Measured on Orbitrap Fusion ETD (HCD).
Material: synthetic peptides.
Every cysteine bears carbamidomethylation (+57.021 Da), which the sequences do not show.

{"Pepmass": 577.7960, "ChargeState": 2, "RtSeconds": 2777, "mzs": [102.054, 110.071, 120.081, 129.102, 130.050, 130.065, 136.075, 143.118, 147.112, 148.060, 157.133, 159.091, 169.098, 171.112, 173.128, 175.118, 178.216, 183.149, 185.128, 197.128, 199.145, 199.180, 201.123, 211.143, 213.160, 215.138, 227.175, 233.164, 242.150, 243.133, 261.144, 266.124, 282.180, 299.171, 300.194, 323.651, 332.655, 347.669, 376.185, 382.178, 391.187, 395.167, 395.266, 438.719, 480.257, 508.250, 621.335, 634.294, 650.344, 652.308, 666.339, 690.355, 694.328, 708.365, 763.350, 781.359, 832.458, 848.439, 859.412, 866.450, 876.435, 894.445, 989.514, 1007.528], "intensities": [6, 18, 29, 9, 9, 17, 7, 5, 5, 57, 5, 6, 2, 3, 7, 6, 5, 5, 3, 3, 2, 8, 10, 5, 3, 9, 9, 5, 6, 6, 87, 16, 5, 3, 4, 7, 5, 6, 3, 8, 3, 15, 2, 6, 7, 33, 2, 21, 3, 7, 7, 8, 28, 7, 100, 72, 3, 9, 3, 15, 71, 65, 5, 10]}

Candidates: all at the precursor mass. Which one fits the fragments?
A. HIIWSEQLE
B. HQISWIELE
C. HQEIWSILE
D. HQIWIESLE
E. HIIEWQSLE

The peptide is HQEIWSILE (C).

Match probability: 99%
Peak annotations: 102.054 -> Imm-E; 110.071 -> Imm-H; 130.050 -> y1-H2O; 148.060 -> y1; 159.091 -> Imm-W; 173.128 -> int. SI-CO; 199.180 -> int. IL-CO; 201.123 -> int. SI; 227.175 -> int. IL; 243.133 -> y2-H2O; 261.144 -> y2; 266.124 -> b2; 347.669 -> b5++; 382.178 -> b6-H2O++; 391.187 -> b6++; 395.167 -> b3; 438.719 -> b7-H2O++; 480.257 -> a4; 508.250 -> b4; 666.339 -> a5; 694.328 -> b5; 763.350 -> b6-H2O; 781.359 -> b6; 866.450 -> a7; 876.435 -> b7-H2O; 894.445 -> b7; 989.514 -> b8-H2O; 1007.528 -> b8